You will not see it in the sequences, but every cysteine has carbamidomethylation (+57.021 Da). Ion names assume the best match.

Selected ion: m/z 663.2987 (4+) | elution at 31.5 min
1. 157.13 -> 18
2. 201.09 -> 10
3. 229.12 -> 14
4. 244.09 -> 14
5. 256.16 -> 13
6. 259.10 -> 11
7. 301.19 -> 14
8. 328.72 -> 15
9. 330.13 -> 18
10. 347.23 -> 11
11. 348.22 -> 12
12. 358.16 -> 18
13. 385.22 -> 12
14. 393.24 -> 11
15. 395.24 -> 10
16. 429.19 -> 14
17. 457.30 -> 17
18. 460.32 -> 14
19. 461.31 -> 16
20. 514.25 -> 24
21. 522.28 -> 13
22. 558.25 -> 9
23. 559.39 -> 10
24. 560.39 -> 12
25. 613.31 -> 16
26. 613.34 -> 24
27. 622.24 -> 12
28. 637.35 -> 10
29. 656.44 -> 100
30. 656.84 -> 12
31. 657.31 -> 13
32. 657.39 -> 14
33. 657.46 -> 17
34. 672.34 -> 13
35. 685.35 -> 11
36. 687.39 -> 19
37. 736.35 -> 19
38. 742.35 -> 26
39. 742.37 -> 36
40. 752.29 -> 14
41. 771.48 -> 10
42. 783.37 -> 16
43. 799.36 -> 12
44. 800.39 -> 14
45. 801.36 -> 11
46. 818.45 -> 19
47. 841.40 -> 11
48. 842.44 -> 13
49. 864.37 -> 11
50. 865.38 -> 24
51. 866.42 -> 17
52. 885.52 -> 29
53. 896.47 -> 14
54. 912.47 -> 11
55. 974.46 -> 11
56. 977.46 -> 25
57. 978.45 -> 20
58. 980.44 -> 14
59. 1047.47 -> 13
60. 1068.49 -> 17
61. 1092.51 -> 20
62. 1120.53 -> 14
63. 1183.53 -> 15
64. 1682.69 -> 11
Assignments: y3+ +PGK (301.19), y4+ +R (457.30), y9+ (1068.49), y10+ +D (1183.53), b3+ +ALA (256.16), b5+ +EE (514.25), b6+ +V (613.31), b7+ +E (742.35), a2+ (157.13)
Best hit: ALAEEVEVQDGPNDDGEM[Oxidation]FMRPGK, probability 0.55; or ALAEEVEVQDGPNDDGEMFM[Oxidation]RPGK, probability 0.35
The site of the modification is ambiguous.
Protein's organism: Mus musculus
Observed mass: 2649.166 Da

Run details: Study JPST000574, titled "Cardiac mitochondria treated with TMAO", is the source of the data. Organism: Mus musculus. Digested with trypsin. Instrument | TripleTOF 5600.